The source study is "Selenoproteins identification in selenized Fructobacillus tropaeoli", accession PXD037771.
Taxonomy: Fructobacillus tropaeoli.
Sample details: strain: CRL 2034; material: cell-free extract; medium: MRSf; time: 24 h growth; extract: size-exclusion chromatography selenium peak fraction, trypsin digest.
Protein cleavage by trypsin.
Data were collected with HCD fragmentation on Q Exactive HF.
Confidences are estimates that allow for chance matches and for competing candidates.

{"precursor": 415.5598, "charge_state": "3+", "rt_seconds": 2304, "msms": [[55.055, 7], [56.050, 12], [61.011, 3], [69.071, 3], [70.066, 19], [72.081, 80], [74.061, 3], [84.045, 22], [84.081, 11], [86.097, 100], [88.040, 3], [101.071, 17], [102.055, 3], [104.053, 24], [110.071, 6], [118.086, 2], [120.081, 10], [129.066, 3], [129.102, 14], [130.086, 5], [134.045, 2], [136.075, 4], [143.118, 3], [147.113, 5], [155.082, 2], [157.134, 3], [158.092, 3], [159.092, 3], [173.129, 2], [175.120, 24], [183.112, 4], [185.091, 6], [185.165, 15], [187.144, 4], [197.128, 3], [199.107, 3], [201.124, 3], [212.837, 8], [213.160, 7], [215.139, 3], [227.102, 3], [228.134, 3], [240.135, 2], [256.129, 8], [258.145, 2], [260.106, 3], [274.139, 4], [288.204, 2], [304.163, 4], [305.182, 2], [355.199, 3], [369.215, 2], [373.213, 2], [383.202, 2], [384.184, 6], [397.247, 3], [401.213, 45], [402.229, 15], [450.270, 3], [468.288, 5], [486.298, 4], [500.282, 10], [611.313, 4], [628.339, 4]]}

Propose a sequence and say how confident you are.
* IVTTAMQVPER [confident]

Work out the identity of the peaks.
70.07 is Imm-P, 72.08 is Imm-V, 74.06 is Imm-T, 84.05 is Imm-E-H2O, 86.10 is Imm-L/I, 101.07 is Imm-Q, 102.06 is Imm-E, 104.05 is Imm-M, 158.09 is y1-NH3+, 173.13 is internal-VT-CO, 175.12 is y1+, 183.11 is internal-VT-H2O, 185.17 is a2+, 197.13 is internal-VP, 199.11 is internal-PE-CO, 201.12 is internal-VT, 213.16 is b2+, 227.10 is internal-PE, 228.13 is internal-QV, 256.13 is internal-TTA-H2O, 260.11 is internal-MQ, 274.14 is internal-TTA, 304.16 is y2+, 383.20 is y3-H2O+, 384.18 is y3-NH3+, 397.25 is b4-H2O+, 401.21 is y3+, 468.29 is b5-H2O+, 486.30 is b5+, 500.28 is y4+, 611.31 is y5-NH3+, 628.34 is y5+

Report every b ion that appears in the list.
b2 and b5.

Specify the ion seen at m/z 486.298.
It is b5+ at m/z 486.298: the first 5 residues (IVTTA), charge 1+.